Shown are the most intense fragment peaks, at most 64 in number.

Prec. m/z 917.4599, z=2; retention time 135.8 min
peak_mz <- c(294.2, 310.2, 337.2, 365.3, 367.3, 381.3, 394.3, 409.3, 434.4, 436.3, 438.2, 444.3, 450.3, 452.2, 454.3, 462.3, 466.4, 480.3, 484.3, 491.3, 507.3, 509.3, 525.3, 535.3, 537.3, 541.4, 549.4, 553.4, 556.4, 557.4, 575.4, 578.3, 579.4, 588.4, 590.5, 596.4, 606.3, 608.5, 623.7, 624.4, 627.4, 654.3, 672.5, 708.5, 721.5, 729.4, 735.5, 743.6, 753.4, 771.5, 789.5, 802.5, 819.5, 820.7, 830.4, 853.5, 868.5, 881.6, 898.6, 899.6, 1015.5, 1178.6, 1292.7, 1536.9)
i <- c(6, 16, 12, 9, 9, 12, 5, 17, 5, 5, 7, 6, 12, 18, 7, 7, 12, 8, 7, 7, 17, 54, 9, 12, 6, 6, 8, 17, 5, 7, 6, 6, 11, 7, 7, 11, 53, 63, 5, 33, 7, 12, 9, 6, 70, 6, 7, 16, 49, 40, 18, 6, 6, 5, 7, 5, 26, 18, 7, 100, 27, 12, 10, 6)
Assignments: y2 +YK at 310.2 | y3 +V at 409.3 | y7 at 868.5 | y8 +F at 1015.5 | y9 +Y at 1178.6 | y10 +N at 1292.7 | b7 at 819.5 | b7-NH3 at 802.5
Leading candidate: ALLDENYFGTM[Carbamidomethyl]LVYK (confidence 35%)
Measured neutral mass: 1832.905 Da

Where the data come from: Taxon: Bacillus subtilis subsp. subtilis str. 168. Sample details: strain: 168 trp+; material: cells; extract: trypsin digest; method: LTQ Orbitrap Elite, CID. The proteins underwent trypsin digestion. Fragmentation technique: CID. Fragment m/z values are accurate only to about 0.5.